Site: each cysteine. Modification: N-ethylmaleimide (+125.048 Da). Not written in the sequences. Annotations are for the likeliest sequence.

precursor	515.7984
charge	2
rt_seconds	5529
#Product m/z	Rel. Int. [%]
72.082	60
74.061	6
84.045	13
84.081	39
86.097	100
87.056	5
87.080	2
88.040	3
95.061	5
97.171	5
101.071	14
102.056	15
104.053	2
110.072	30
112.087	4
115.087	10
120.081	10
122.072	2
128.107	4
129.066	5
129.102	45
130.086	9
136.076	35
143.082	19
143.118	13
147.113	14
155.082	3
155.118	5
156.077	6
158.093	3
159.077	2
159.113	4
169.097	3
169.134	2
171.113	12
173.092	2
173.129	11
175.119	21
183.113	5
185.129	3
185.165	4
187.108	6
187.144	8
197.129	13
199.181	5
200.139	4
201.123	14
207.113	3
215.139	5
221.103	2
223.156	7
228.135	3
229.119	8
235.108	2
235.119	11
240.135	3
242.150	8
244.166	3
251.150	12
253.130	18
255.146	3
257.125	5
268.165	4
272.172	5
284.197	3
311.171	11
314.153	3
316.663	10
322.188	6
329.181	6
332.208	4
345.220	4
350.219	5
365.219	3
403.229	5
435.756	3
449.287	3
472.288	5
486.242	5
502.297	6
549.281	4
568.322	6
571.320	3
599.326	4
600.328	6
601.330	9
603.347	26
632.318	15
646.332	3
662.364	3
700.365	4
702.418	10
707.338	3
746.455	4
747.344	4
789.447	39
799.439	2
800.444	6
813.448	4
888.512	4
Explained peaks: y1+ +R 175.119; y3+ +VE 403.229; y4+ +V 502.297; y5+ +T 603.347; y6+ +V 702.418; y7+ +S 789.447; y8+ +V 888.512; b2+ +AA 143.082; b3+ +V 242.150; b4+ +S 329.181; y1-NH3+ 158.093; y8-H2O++ 435.756; b4-H2O+ 311.171; a2+ 115.087; imm V 72.082; imm T 74.061; imm E-H2O 84.045; imm E 102.056; imm R-NH3 112.087
Best hit: AAVSVTVVER
Match confidence: confident
PTMs: none
Elemental formula: C44H79N13O15
Mass error: +0.4 ppm
Intensity explained: 28%
Backbone bonds with an ion: 7 of 9
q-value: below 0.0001
Residues whose order the peaks leave open: V8-E9

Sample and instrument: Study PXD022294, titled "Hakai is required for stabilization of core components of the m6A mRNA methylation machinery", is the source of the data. The sample was taken from Drosophila melanogaster. Proteolysis was carried out with trypsin. Acquisition details: instrument Q Exactive Plus, fragmentation HCD.